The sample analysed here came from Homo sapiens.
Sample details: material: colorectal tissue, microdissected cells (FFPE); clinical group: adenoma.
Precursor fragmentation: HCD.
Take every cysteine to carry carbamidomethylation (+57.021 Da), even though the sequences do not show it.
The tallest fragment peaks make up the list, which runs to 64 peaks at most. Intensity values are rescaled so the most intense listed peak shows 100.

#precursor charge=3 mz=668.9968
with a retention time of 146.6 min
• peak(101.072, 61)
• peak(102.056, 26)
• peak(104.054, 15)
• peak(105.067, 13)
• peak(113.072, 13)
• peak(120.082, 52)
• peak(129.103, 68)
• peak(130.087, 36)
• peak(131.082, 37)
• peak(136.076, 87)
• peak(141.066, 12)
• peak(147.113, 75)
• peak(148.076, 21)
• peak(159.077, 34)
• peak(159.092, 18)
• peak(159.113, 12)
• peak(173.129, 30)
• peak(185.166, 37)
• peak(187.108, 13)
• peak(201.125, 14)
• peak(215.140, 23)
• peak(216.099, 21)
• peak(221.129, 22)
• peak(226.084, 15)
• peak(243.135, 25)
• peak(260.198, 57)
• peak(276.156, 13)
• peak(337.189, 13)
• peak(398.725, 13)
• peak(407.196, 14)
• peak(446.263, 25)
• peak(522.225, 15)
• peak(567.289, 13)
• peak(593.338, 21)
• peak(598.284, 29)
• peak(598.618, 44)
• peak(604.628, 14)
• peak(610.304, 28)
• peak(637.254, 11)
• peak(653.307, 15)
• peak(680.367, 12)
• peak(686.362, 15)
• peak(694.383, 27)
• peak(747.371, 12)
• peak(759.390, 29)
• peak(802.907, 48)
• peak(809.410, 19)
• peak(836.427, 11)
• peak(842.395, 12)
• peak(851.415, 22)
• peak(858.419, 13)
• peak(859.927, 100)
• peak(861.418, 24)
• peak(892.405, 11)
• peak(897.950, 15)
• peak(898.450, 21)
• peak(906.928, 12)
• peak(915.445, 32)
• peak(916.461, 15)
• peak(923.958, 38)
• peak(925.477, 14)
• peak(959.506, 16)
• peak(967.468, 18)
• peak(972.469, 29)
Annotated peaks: 147.113 y1; 260.198 y2; 446.263 y4; 593.338 y5; 694.383 y6; 809.410 y7; 972.469 y8; 759.390 y12++; 802.907 y13++; 859.927 y14++; 923.958 y15++; 967.468 y16++; 159.077 b2; 129.103 y1-H2O; 130.087 y1-NH3; 851.415 y14-NH3++; 915.445 y15-NH3++; 141.066 b2-H2O; 131.082 a2; 215.140 int IE-CO; 216.099 int SQ; 243.135 int IE; 101.072 immonium Q; 102.056 immonium E; 120.082 immonium F; 136.076 immonium Y
Peptide call: ASQNSFRIEYDTFGELK (confidence 0.99)
Modified residues: none | Molecular formula: C89H133N23O30 | Precursor mass error: +4.8 ppm | Matched intensity: 61% | Bond coverage: 12 of 16 | Organism: Homo sapiens | Order not shown by the fragments: F6-E9, G14-E15